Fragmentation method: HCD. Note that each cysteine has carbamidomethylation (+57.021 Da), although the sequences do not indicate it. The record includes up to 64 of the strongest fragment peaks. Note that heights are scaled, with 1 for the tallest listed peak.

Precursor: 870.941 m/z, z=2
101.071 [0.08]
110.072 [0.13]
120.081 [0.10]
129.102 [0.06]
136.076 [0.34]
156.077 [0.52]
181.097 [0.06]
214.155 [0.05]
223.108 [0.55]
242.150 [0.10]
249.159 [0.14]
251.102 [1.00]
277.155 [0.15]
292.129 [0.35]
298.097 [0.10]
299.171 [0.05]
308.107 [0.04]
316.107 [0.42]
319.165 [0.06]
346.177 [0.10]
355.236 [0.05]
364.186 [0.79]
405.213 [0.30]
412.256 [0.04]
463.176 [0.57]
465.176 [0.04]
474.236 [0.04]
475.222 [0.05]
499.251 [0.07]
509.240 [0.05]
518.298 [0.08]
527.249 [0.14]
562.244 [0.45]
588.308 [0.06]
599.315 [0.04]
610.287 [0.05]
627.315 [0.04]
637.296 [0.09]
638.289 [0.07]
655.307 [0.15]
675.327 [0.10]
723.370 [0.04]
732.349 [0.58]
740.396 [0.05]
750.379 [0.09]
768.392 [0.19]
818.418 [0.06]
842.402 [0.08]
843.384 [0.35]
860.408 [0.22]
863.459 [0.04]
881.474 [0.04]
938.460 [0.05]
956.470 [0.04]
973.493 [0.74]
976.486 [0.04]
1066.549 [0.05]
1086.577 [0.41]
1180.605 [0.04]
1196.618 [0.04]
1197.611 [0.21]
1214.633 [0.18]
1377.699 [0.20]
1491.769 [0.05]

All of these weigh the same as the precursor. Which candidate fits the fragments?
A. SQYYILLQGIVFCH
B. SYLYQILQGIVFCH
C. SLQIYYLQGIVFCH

SYLYQILQGIVFCH, candidate B. Matched b and y ion counts: 13 for A, 18 for B and 11 for C.

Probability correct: 99%
Fragment annotation: immonium Q 101.071, immonium H 110.072, immonium F 120.081, immonium Y 136.076, y1+ 156.077, internal QI-CO 214.155, a2+ 223.108, internal QI 242.150, internal YL-CO 249.159, b2+ 251.102, internal YL 277.155, internal YQ 292.129, y2-H2O+ 298.097, internal LQG 299.171, internal FC 308.107, y2+ 316.107, b3-H2O+ 346.177, internal QIL 355.236, b3+ 364.186, internal LYQ 405.213, internal ILQG 412.256, y3+ 463.176, a4+ 499.251, b4-H2O+ 509.240, internal LYQI 518.298, b4+ 527.249, y4+ 562.244, a5+ 627.315, b5-H2O+ 637.296, b5+ 655.307, y5+ 675.327, y6+ 732.349, a6+ 740.396, b6-H2O+ 750.379, b6+ 768.392, y7-NH3+ 843.384, y7+ 860.408, b7-H2O+ 863.459, b7+ 881.474, y8-NH3+ 956.470, y8+ 973.493, b9+ 1066.549, y9+ 1086.577, y10-NH3+ 1197.611, y10+ 1214.633, y11+ 1377.699